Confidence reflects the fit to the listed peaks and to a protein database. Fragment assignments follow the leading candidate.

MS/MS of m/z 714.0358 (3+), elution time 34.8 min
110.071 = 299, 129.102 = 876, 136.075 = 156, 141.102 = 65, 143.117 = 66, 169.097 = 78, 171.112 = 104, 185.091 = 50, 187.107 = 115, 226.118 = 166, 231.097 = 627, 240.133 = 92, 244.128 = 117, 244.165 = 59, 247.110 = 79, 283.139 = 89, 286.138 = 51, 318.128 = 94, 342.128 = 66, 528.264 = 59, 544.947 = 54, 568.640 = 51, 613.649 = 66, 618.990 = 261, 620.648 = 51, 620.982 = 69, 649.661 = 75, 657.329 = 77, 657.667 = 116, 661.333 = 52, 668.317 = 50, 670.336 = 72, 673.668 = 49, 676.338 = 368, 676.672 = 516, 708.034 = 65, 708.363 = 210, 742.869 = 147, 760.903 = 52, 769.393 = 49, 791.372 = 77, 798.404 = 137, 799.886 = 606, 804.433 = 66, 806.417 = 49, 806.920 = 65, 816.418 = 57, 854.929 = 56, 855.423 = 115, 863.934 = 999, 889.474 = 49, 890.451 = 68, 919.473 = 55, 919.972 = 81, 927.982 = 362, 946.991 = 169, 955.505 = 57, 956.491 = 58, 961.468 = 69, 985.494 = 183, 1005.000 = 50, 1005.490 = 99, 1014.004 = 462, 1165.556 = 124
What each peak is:
231.097	y2
318.128	y3
528.264	y5
798.404	y7
961.468	y8
1165.556	y10
661.333	y11^2
742.869	y12^2
799.886	y13^2
863.934	y14^2
927.982	y15^2
618.990	y15^3
985.494	y16^2
657.329	y16^3
1014.004	y17^2
676.338	y17^3
171.112	b2
286.138	b3
806.920	b13^2
955.505	b16^2
791.372	y13-NH3^2
854.929	y14-H2O^2
855.423	y14-NH3^2
919.473	y15-NH3^2
1005.000	y17-H2O^2
1005.490	y17-NH3^2
946.991	b16-NH3^2
143.117	a2
708.034	p-H2O^3
708.363	p-NH3^3
185.091	internal SP
244.128	internal DK
136.075	imm. Y
657.667	y16^3 13C
676.672	y17^3 13C
919.972	y15-NH3^2 13C
Suggested sequence: LGDKKNYRGFYNRPLSPD
Est. probability: 0.99
Alternative assignments: none
Molecular formula: C96H146N28O28; Calculated monoisotopic mass: 2139.0861 Da; Error: -0.3 ppm; Bonds covered: 13 of 17; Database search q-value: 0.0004; From protein: Receptor-type tyrosine-protein phosphatase F (PTPRF, P10586); Organism: Homo sapiens

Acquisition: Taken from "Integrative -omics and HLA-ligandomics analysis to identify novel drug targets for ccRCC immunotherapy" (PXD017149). Source species: Homo sapiens. Proteolytic digestion was not part of the sample preparation. Instrument and fragmentation method: LTQ Orbitrap, HCD.